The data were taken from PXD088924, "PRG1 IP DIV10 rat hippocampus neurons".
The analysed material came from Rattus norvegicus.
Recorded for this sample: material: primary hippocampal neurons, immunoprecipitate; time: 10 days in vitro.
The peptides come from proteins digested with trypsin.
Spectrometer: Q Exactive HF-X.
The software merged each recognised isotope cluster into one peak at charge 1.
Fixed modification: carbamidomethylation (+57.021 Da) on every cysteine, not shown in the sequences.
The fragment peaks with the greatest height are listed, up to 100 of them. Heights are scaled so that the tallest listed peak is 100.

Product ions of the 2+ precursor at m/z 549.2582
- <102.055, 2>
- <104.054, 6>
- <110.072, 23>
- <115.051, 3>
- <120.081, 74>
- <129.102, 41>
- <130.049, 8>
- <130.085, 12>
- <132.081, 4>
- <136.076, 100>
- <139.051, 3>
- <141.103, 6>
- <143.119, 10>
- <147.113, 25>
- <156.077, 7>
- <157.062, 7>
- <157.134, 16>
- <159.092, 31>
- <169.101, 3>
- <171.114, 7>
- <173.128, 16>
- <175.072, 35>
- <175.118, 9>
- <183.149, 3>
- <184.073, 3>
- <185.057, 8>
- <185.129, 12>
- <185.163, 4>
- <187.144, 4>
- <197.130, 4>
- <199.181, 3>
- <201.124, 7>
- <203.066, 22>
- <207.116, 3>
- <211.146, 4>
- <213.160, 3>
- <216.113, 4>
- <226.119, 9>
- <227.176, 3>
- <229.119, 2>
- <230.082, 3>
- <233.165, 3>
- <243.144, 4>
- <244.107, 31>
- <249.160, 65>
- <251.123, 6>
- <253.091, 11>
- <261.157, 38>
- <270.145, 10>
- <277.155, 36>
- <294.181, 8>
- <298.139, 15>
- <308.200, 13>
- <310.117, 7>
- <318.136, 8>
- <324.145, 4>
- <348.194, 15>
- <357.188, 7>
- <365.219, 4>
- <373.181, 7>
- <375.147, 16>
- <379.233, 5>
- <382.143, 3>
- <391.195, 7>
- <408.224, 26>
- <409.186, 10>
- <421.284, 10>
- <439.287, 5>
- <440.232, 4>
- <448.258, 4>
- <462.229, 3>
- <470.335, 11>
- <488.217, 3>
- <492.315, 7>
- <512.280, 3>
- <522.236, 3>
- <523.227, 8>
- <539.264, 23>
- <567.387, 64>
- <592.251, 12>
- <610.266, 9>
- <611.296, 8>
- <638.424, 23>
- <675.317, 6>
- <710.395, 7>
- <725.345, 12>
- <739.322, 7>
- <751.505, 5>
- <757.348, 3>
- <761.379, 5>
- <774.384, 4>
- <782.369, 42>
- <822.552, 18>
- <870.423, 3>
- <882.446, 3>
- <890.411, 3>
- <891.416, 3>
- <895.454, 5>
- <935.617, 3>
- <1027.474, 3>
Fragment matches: 120.08 is imm(F), 782.37 is y6+, 129.10 is y1-H2O+, 261.16 is y2+, 175.07 is a2+, 159.09 is imm(W), 408.22 is y3+, 147.11 is y1+, 539.26 is y4+, 203.07 is b2+, 375.15 is int(GWM), 298.14 is b3-H2O+, 725.35 is y5+, 130.09 is y1-NH3+, 185.06 is b2-H2O+, 391.20 is y3-NH3+, 104.05 is imm(M), 895.45 is y7+, 243.14 is y2-H2O+, 522.24 is y4-NH3+
Potential peptides: {"DSLGWMFNK": "confident"}
Chemical formula: C50H72N12O14S; Monoisotopic mass: 1096.5012 Da; Explained intensity: 36%; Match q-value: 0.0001; From protein: Testican-1 (Spock1, A0A8I6A6U2); Protein positions: 283-291; Protein's organism: Rattus norvegicus; Residues whose order the peaks leave open: D1-S2